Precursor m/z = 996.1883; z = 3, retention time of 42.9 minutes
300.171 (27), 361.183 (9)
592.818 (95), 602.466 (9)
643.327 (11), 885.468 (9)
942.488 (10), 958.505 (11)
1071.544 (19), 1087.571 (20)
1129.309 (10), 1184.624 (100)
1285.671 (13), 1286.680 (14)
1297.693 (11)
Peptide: LWLSAEELELLGLSM(+15.99)TPPATLATTAGER
Assignment confidence: 90%
PTMs: oxidation on M15 | Chemical formula: C132H216N32O44S | Monoisotopic mass: 2985.5369 Da | Intensity explained: 89% | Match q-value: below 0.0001 | From protein: Uncharacterized protein (MXAN_4289, Q1D4F9) | Species: Myxococcus xanthus | Precursor neutral mass: 2985.543 Da | Order not fixed by the main ion series: L1-W2, L3-L8, G12-M15, P18-A25, G26-R28
Interpreted peaks:
1184.624: b10
592.818: y12²⁺
300.171: b2
1087.571: y11
1071.544: b9
1286.680: y13 iso1
1285.671: y13
1297.693: b11
958.505: y19²⁺
942.488: b8
361.183: y3

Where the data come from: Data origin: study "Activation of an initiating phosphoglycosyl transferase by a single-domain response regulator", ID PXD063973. Species of origin: Myxococcus xanthus DK 1622. Cells grown exponentially in 1% CTT broth; whole-cell SLS lysis, trypsin digest and DIA, or biotin labelling, streptavidin pull-down and on-bead digest with DDA; nanoLC C18, Orbitrap Exploris 480, HCD. Sample details: strain: DK1622 background; material: cells. Proteins were subjected to digestion with trypsin. The peptide ions were fragmented by HCD; the mass spectrometer was Orbitrap Exploris 480.